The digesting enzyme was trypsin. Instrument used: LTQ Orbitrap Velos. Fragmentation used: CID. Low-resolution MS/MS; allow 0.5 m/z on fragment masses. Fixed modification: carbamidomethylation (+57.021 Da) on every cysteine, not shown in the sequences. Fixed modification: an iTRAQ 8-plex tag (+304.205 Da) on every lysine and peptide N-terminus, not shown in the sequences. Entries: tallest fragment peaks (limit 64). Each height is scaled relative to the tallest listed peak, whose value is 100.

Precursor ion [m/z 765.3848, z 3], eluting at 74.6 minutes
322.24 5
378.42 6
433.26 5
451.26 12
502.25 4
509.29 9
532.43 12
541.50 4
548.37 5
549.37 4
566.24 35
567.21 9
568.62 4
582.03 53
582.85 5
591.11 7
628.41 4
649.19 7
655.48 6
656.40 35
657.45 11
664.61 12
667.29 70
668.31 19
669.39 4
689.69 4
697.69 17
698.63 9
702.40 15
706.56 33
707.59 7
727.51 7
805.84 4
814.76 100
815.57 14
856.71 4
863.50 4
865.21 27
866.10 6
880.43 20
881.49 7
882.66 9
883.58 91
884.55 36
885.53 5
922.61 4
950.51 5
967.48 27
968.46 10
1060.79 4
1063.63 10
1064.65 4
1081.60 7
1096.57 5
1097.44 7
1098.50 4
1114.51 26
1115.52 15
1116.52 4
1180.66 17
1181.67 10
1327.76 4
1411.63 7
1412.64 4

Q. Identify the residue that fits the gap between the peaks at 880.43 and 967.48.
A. Gap: 87.05 | Match: serine (S) | Residue mass: 87.03

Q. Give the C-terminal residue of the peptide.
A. The residue is arginine (R).

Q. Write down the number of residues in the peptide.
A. Peptide length = 17 residues.

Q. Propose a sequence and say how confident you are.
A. GFFVQPTVFSNVTDEM(ox)R
Posterior probability: 0.99

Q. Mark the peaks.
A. 322.24 y2 | 451.26 y3 | 566.24 y4 | 667.29 y5 | 880.43 y7 | 967.48 y8 | 1114.51 y9 | 1411.63 y12 | 706.56 y12²⁺ | 509.29 b2 | 656.40 b3 | 883.58 b5 | 1081.60 b7 | 1180.66 b8 | 591.11 b8²⁺ | 1327.76 b9 | 664.61 b9²⁺ | 814.76 b12²⁺ | 865.21 b13²⁺ | 922.61 b14²⁺ | 1060.79 b16²⁺ | 433.26 y3-H2O | 1097.44 y9-NH3 | 1063.63 b7-H2O | 582.03 b8-H2O²⁺ | 655.48 b9-H2O²⁺ | 628.41 a3 | 727.51 a4 | 567.21 y4 isotope | 657.45 b3 isotope | 668.31 y5 isotope | 881.49 y7 isotope | 884.55 b5 isotope | 968.46 y8 isotope | 1098.50 y9-NH3 isotope | 1115.52 y9 isotope | 1181.67 b8 isotope | 1412.64 y12 isotope

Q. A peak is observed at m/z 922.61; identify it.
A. The peak at m/z 922.61 belongs to b14²⁺, i.e. the first 14 residues (GFFVQPTVFSNVTD), charge 2+.